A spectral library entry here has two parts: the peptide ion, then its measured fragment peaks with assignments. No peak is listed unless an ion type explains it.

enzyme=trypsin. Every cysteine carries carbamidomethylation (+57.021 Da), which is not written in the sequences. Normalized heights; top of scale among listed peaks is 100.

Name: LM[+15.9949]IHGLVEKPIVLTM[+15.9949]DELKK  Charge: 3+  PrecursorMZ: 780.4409
  110.072;24 [H immonium]
  129.102;100 [y1-H2O]
  130.086;19 [y1-NH3]
  147.113;42 [y1]
  197.128;14 [b2-CH4SO]
  261.126;37 [b2]
  275.207;12 [y2]
  310.212;19 [b3-CH4SO]
  388.292;10 [y3]
  511.269;15 [b4]
  517.333;13 [y4]
  619.871;13 [y11-CH4SO++]
  624.363;10 [b11++]
  651.869;29 [y11++]
  656.038;12 [y17+++]
  673.895;13 [b12++]
  681.374;23 [b6]
  759.107;33 [p-CH4SO+++]
  816.448;18 [y7-CH4SO]
  845.486;13 [b8-CH4SO]
  880.443;36 [y7]
  909.484;33 [b8]
  915.023;12 [y16++]
  929.532;22 [y8-CH4SO]
  973.579;16 [b9-CH4SO]
  983.547;11 [y17++]
  993.526;46 [y8]
  1028.598;13 [y9-CH4SO]
  1037.578;29 [b9]
  1092.601;26 [y9]
  1238.734;17 [y11-CH4SO]
  1302.732;31 [y11]
P(correct): 99%

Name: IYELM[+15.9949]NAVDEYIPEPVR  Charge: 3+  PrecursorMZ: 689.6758
  136.075;35 [Y immonium]
  175.119;8 [y1]
  186.087;4 [internal-NA]
  199.107;4 [internal-PE-CO]
  215.102;2 [internal-VD]
  227.101;5 [internal-PE]
  249.159;6 [a2]
  277.154;2 [b2]
  286.137;2 [internal-AVD]
  299.170;8 [y5++]
  354.212;5 [y3-NH3]
  371.239;19 [y3]
  500.279;2 [y4]
  597.334;100 [y5]
  710.417;7 [y6]
  780.362;2 [b6]
  873.477;7 [y7]
  1194.524;6 [b10]
P(correct): 99%

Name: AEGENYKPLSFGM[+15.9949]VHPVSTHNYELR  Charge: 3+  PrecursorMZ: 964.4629
  110.072;16 [H immonium]
  136.075;4 [Y immonium]
  175.119;12 [y1]
  201.087;15 [b2]
  288.203;16 [y2]
  292.128;4 [internal-SFG]
  608.309;24 [y10++]
  667.830;5 [y11-H2O++]
  676.839;5 [y11++]
  774.341;5 [b7-H2O]
  792.353;36 [b7]
  831.403;6 [y6]
  838.886;6 [b15++]
  901.934;7 [y15++]
  932.454;7 [y7]
  943.133;24 [p-CH4SO+++]
  945.450;7 [y16++]
  958.793;5 [p-NH3+++]
  1001.981;5 [y17++]
  1018.522;45 [y18-CH4SO++]
  1041.508;6 [y18-H2O++]
  1050.519;52 [y18++]
  1106.045;23 [y19-NH3++]
  1118.545;5 [y9]
  1156.553;6 [b21++]
  1215.612;100 [y10]
  1352.669;12 [y11]
P(correct): 98%